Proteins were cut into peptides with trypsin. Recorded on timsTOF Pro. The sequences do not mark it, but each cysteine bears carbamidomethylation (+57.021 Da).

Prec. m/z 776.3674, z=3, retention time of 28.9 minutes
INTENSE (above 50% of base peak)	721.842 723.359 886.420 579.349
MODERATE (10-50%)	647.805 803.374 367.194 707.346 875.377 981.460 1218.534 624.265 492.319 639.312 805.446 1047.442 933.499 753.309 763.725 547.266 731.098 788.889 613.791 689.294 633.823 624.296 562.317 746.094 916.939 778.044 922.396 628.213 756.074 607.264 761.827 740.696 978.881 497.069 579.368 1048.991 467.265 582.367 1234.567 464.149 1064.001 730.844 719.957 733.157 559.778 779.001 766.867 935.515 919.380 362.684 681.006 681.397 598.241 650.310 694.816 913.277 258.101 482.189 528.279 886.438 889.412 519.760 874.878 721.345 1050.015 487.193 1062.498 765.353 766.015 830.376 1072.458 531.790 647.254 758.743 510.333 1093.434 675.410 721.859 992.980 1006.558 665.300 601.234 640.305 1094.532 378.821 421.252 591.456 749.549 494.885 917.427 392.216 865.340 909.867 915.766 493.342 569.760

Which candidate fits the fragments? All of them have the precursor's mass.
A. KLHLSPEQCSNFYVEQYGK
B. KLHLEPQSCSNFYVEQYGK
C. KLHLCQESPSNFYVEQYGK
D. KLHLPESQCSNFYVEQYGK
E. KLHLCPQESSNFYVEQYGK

A

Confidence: 99%
Ions assigned: 367.194 [y3], 467.265 [b8 2+], 492.319 [b4], 547.266 [b9 2+], 579.368 [b5], 607.264 [y5-NH3], 624.296 [y5], 639.312 [b11-NH3 2+], 647.805 [b11 2+], 689.294 [y11-NH3 2+], 721.345 [b12 2+], 723.359 [y6], 753.309 [y12-NH3 2+], 761.827 [y12 2+], 805.446 [b7], 874.878 [y14 2+], 886.438 [y7], 909.867 [y15-NH3 2+], 916.939 [b15 2+], 933.499 [b8], 1062.498 [b17 2+], 1234.567 [y10]